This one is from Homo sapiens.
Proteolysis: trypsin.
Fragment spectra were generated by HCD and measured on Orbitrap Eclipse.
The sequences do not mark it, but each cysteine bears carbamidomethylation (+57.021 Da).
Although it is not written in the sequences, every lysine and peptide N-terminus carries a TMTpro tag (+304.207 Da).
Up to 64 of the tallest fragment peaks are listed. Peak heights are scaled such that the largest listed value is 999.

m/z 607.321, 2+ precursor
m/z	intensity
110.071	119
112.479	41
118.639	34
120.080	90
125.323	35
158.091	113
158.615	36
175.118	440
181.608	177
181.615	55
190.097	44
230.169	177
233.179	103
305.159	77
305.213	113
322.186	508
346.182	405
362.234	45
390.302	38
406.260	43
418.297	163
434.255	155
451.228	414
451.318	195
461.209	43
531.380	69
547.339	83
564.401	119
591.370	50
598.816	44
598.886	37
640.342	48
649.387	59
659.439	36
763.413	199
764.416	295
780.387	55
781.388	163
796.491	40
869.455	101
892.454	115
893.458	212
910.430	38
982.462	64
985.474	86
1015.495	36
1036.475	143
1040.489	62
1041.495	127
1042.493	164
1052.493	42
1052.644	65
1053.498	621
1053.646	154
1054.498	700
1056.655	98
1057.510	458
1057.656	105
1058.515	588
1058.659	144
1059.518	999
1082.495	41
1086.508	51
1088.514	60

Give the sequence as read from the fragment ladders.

Since the precursor at m/z 607.321 has charge 2+, its neutral mass is 1212.627 Da.

y series, C-terminal end first, starting from the mass of water plus a proton (19.018):
y1 175.118: +156.100 = R
y2 322.186: +147.068 = F
y3 451.228: +129.042 = E
y? 780.387: +329.159 = a gap, left open
From the last y ion up to MH+: 433.25 = E with the terminal +304.21

Here is the b series, read from the N-terminus and starting from a proton (1.007):
b1 434.255: +433.248 = E with the terminal +304.21
b2 547.339: +113.084 = L/I
b4 763.413: +216.074 = perhaps D + T, or E + S (order unknown)
b5 892.454: +129.041 = E
Delta mass, final b ion to full peptide (MH+ minus water): 303.17 = perhaps F + R (order unknown)

Together the steps give EL{216.074}EFR, with each open stretch written as its mass. Any L could be I.

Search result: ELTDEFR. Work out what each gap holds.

- TD: calculated 216.075, observed 216.074
Peptide mass: 1212.631 Da (calculated).

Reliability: 95%
Identified fragments:
mz,ion
322.186,y2
175.118,y1
451.228,y3
763.413,b4
434.255,b1
892.454,b5
305.213,tag ion
158.091,y1-NH3
120.080,imm F
547.339,b2
305.159,y2-NH3
780.387,y6
406.260,a1